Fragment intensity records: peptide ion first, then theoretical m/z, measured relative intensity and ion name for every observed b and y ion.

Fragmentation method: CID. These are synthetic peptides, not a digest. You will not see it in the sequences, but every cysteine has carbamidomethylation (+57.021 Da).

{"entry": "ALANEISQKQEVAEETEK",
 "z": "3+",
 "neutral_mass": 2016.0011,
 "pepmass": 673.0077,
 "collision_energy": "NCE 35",
 "m_z": [256.166,276.155,318.148,370.208,377.203,403.201,478.264,499.251,506.246,531.751,542.293,595.799,606.815,612.335,635.288,656.349,659.828,691.867,699.367,703.344,706.325,756.389,759.886,805.394,820.910,824.407,827.426,871.434,881.429,916.947,934.436,935.955,955.521,1062.495,1083.579,1190.590,1212.622,1311.690,1382.727],
 "i": [3,1,1,3,4,3,2,7,10,4,24,14,76,15,25,52,3,9,1,36,67,6,26,47,4,11,7,3,33,100,22,10,6,3,2,1,3,1,1],
 "annotation": ["b_3+","y_2+","y_5++","b_4+","y_3+","y_7++","b_9++","b_5+","y_4+","y_9++","b_10++","y_10++","b_11++","b_6+","y_5+","b_12++","y_11++","b_13++","b_7+","y_12++","y_6+","b_14++","y_13++","y_7+","b_15++","y_14++","b_8+","b_16++","y_15++","y_16++","y_8+","b_17++","b_9+","y_9+","b_10+","y_10+","b_11+","b_12+","b_13+"]}

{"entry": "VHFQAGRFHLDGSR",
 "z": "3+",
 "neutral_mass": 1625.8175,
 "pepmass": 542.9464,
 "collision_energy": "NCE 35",
 "m_z": [160.090,175.119,192.605,237.135,262.151,274.145,292.153,319.172,342.675,384.203,398.714,416.209,434.199,472.248,494.260,512.262,522.770,540.778,547.283,558.289,583.299,597.320,622.318,640.320,654.833,684.342,695.852,764.382,796.421,831.411,943.490,987.512,1080.549,1193.633,1365.681],
 "i": [1,1,1,14,1,1,1,8,1,6,1,1,2,1,1,1,5,1,1,3,2,2,19,1,6,1,100,2,1,1,1,1,1,1,1],
 "annotation": ["y_3++","y_1+","b_3++","b_2+","y_2+","y_5++","b_5++","y_3+","y_6++","b_3+","b_7++","y_7++","y_4+","b_8++","y_8++","b_4+","y_9++","b_9++","y_5+","y_10++","b_5+","b_10++","y_11++","b_6+","b_11++","y_6+","y_12++","y_13++","b_7+","y_7+","b_8+","y_8+","b_9+","b_10+","b_12+"]}

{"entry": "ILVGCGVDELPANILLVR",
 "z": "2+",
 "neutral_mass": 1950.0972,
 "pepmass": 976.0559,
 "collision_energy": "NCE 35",
 "m_z": [274.187,326.244,383.265,387.271,500.355,543.296,569.353,600.317,613.440,676.401,699.386,727.482,784.927,798.520,813.438,814.413,862.972,895.572,919.514,943.455,1008.656,1056.539,1137.699,1153.592,1224.629,1252.726,1338.672,1351.794,1408.816,1451.756,1564.840,1568.846,1625.868,1677.924,1724.936,1776.993],
 "i": [1,1,1,4,7,2,1,3,3,1,8,4,3,2,10,11,19,100,2,10,23,24,12,1,1,35,1,4,10,4,2,2,3,1,1,3],
 "annotation": ["y_2+","b_3+","b_4+","y_3+","y_4+","b_5+","y_10++","b_6+","y_5+","y_12++","b_7+","y_6+","y_14++","y_7+","y_15++","b_8+","y_16++","y_8+","y_17++","b_9+","y_9+","b_10+","y_10+","b_11+","b_12+","y_11+","b_13+","y_12+","y_13+","b_14+","b_15+","y_14+","y_15+","b_16+","y_16+","b_17+"]}

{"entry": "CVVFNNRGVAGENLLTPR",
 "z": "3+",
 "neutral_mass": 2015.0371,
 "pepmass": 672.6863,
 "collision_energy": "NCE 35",
 "m_z": [260.106,272.172,300.197,357.219,359.175,373.219,445.719,450.251,474.229,486.303,506.243,523.764,535.304,559.282,587.793,599.388,620.286,641.865,652.314,698.886,709.336,713.430,734.329,755.908,765.878,822.420,829.442,842.473,872.944,878.976,890.430,899.495,928.510,947.452,970.532,1046.520,1069.600,1117.557,1126.621,1174.579,1282.723,1303.621,1417.664],
 "i": [11,5,1,1,8,15,1,1,3,17,2,5,1,7,1,4,1,3,6,5,4,6,1,16,15,16,48,3,7,100,2,11,2,1,11,3,1,1,1,1,1,1,1],
 "annotation": ["b_2+","y_2+","y_5++","y_6++","b_3+","y_3+","b_7++","y_8++","b_8++","y_4+","b_4+","b_9++","y_10++","b_10++","b_11++","y_5+","b_5+","y_12++","b_12++","y_13++","b_13++","y_6+","b_6+","y_14++","b_14++","b_15++","y_15++","y_7+","b_16++","y_16++","b_7+","y_8+","y_17++","b_8+","y_9+","b_9+","y_10+","b_10+","y_11+","b_11+","y_12+","b_12+","b_13+"]}

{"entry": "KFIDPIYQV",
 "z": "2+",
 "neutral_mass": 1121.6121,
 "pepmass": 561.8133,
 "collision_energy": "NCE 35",
 "m_z": [246.145,276.171,301.171,357.713,389.255,409.208,439.245,503.274,504.282,522.292,601.334,619.345,714.419,734.372,847.456,877.482,994.524,1005.540],
 "i": [16,3,1,1,23,25,38,100,38,1,3,28,90,20,1,57,1,30],
 "annotation": ["y_2+","b_2+","b_5++","b_6++","b_3+","y_3+","b_7++","b_8++","b_4+","y_4+","b_5+","y_5+","b_6+","y_6+","y_7+","b_7+","y_8+","b_8+"]}

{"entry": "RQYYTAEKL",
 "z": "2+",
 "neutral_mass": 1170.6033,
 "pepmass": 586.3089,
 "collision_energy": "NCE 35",
 "m_z": [260.197,285.167,356.674,389.239,392.193,448.230,456.714,460.277,520.762,561.324,611.294,712.341,724.388,783.378,887.451,912.421,1015.509,1040.516],
 "i": [14,1,1,4,1,6,1,3,3,3,9,12,2,37,1,100,1,7],
 "annotation": ["y_2+","b_2+","b_5++","y_3+","b_6++","b_3+","b_7++","y_4+","b_8++","y_5+","b_4+","b_5+","y_6+","b_6+","y_7+","b_7+","y_8+","b_8+"]}

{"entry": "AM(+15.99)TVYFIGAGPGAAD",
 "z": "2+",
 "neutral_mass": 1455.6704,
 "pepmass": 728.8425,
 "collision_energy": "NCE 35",
 "m_z": [205.082,219.080,276.119,320.127,333.140,419.196,430.193,487.215,558.252,582.259,615.273,729.328,842.412,875.426,899.433,970.470,1027.492,1038.489,1124.544,1137.557,1181.566,1238.605,1252.603,1323.640,1385.641],
 "i": [1,1,1,1,1,4,6,17,4,9,100,1,82,20,3,15,3,11,1,1,1,1,3,1,1],
 "annotation": ["y_2+","b_2+","y_3+","b_3+","y_4+","b_4+","y_5+","y_6+","y_7+","b_5+","y_8+","b_6+","b_7+","y_10+","b_8+","b_9+","b_10+","y_11+","b_11+","y_12+","b_12+","y_13+","b_13+","b_14+","y_14+"]}

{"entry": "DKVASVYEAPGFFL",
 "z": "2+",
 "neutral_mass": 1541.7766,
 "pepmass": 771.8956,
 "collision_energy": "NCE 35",
 "m_z": [244.129,279.170,343.198,382.203,414.235,426.239,446.724,482.243,483.260,501.267,530.769,559.280,580.313,600.335,632.814,651.350,706.348,714.382,763.398,780.393,892.441,943.456,963.478,1042.524,1060.531,1117.552,1129.556,1200.594,1264.621,1299.662,1411.689],
 "i": [1,10,2,1,8,1,1,1,2,5,1,1,100,48,3,38,26,1,14,2,34,60,83,7,2,3,10,5,33,3,1],
 "annotation": ["b_2+","y_2+","b_3+","b_7++","b_4+","y_3+","b_8++","b_9++","y_4+","b_5+","b_10++","b_11++","y_5+","b_6+","b_12++","y_6+","b_13++","y_13++","b_7+","y_7+","b_8+","y_8+","b_9+","y_9+","b_10+","b_11+","y_10+","y_11+","b_12+","y_12+","b_13+"]}

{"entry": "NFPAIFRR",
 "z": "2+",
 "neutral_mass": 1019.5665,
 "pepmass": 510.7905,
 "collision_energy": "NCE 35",
 "m_z": [175.119,262.119,296.190,331.220,359.171,380.235,423.735,430.208,453.769,478.288,543.293,591.373,662.410,690.361,759.462,846.462,906.531],
 "i": [10,5,1,1,4,100,1,2,14,6,1,4,3,1,24,13,1],
 "annotation": ["y_1+","b_2+","y_4++","y_2+","b_3+","y_6++","b_7++","b_4+","y_7++","y_3+","b_5+","y_4+","y_5+","b_6+","y_6+","b_7+","y_7+"]}

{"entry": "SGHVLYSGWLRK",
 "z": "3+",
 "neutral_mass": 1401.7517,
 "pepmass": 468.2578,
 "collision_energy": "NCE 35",
 "m_z": [141.563,145.061,147.113,152.111,191.098,247.640,282.120,301.692,303.214,329.171,330.203,372.687,373.719,381.188,401.198,416.298,455.251,494.238,494.272,511.793,561.327,602.377,628.830,629.856,657.336,658.367,659.399,744.367,746.431,801.389,909.494,987.468,1022.578,1100.552,1121.647],
 "i": [1,2,3,1,11,1,35,12,11,3,29,5,37,21,3,48,39,23,23,100,91,22,24,45,23,16,37,6,25,11,7,2,3,1,1],
 "annotation": ["b_3++","b_2+","y_1+","y_2++","b_4++","b_5++","b_3+","y_4++","y_2+","b_6++","y_5++","b_7++","y_6++","b_4+","b_8++","y_3+","y_7++","b_9++","b_5+","y_8++","y_9++","y_4+","b_11++","y_10++","b_6+","y_11++","y_5+","b_7+","y_6+","b_8+","y_7+","b_9+","y_8+","b_10+","y_9+"]}